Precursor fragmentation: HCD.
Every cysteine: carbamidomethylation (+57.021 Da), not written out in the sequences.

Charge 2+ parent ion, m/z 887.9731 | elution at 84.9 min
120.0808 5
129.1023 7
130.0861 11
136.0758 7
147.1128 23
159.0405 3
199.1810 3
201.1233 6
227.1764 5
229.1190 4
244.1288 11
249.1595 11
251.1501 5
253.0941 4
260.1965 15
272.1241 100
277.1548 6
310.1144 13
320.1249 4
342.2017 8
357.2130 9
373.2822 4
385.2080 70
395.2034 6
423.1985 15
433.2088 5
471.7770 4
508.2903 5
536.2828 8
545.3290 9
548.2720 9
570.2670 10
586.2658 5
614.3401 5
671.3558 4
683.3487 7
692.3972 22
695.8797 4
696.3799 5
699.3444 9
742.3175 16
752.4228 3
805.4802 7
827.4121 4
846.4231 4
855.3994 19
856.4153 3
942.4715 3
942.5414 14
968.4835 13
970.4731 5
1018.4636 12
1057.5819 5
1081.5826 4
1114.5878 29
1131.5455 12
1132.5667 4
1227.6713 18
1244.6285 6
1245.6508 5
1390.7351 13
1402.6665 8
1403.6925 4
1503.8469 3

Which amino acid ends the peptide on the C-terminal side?
K (lysine).

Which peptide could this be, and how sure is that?
[Carbamyl]-DILYIGDHIFGDILK [99%]

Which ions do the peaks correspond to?
120.0808	imm. F
129.1023	y1-H2O+
130.0861	y1-NH3+
136.0758	imm. Y
147.1128	y1+
159.0405	b1+
199.1810	internal IL-CO
201.1233	internal DI-CO
227.1764	internal IL
229.1190	internal DI
244.1288	a2+
249.1595	internal LY-CO
251.1501	internal HI
253.0941	internal DH
260.1965	y2+
272.1241	b2+
277.1548	internal LY
310.1144	internal GDH
320.1249	internal FGD
342.2017	internal DIL
357.2130	a3+
373.2822	y3+
385.2080	b3+
423.1985	internal IGDH
433.2088	internal IFGD
471.7770	y8++
545.3290	y5+
548.2720	b4+
614.3401	y11++
692.3972	y6+
695.8797	y12++
696.3799	y12++ 13C
752.4228	y13++
805.4802	y7+
942.4715	a8+
942.5414	y8+
970.4731	b8+
1114.5878	y10+
1227.6713	y11+
1390.7351	y12+
1402.6665	b12+

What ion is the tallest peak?
The signal at m/z 272.1241 is annotated b2+: the first 2 residues (DI), charge 1+.

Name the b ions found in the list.
b1, b2, b3, b4, b8 and b12.